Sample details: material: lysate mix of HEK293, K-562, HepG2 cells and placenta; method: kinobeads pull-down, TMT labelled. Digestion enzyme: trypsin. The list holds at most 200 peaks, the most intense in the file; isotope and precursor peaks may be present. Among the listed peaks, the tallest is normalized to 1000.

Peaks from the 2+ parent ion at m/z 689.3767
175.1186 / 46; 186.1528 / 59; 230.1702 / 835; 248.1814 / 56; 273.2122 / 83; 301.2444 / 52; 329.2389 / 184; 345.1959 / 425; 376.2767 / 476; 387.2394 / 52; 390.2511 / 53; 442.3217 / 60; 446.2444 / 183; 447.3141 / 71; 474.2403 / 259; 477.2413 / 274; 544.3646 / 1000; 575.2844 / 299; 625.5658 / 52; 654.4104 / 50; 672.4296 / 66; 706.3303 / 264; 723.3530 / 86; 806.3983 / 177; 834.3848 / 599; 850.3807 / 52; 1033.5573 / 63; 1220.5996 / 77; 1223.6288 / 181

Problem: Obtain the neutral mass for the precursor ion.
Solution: 1376.739 Da, found by subtracting 1.00728 from the m/z and multiplying the difference by 2.

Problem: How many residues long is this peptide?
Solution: 8 residues long.

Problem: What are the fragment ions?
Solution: 230.1702 [tag ion] | 345.1959 [b1] | 376.2767 [y1] | 446.2444 [a2] | 447.3141 [y2] | 474.2403 [b2] | 544.3646 [y3] | 575.2844 [b3] | 654.4104 [y4-H2O] | 672.4296 [y4] | 706.3303 [b4] | 806.3983 [a5] | 834.3848 [b5] | 1033.5573 [y7]

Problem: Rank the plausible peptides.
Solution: [TMT6plex]-DETMQPAK[TMT6plex]
Assignment confidence: 99%
Could also be: none in contention